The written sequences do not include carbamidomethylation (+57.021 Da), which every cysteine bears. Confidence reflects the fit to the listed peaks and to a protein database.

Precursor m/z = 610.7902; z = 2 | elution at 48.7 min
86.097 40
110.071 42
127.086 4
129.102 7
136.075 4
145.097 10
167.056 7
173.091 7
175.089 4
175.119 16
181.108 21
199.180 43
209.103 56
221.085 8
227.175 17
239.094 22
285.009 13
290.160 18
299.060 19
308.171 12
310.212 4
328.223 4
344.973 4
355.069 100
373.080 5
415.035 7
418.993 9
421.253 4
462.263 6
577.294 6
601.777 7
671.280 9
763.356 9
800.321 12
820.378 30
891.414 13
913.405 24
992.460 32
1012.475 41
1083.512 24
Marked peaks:
| m/z | ion |
|---|---|
| 175.119 | y1 |
| 671.280 | y5 |
| 800.321 | y6 |
| 913.405 | y7 |
| 1012.475 | y8 |
| 1083.512 | y9 |
| 209.103 | b2 |
| 308.171 | b3 |
| 421.253 | b4 |
| 290.160 | b3-H2O |
| 181.108 | a2 |
| 601.777 | parent-H2O++ |
| 86.097 | imm L/I |
| 110.071 | imm H |
| 136.075 | imm Y |
Candidate: HAVIEYMSDR (99%)
Modifications: none; Calculated monoisotopic mass: 1219.5656 Da; Error: +0.2 ppm; Intensity explained: 46%; Backbone bonds with an ion: 6 of 9; Protein: Glycerol-3-phosphate dehydrogenase (BATR1942_02250, A0ABM5LUL1); Species: Bacillus atrophaeus; Order not fixed by the main ion series: Y6-D9

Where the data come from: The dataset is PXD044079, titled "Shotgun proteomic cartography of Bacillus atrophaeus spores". Species: Bacillus atrophaeus ATCC 9372. The sample: strain: ATCC 9372; material: spores; extract: SDS-PAGE single band, trypsin digest. The protease here was trypsin. Note that the instrument was Q Exactive HF.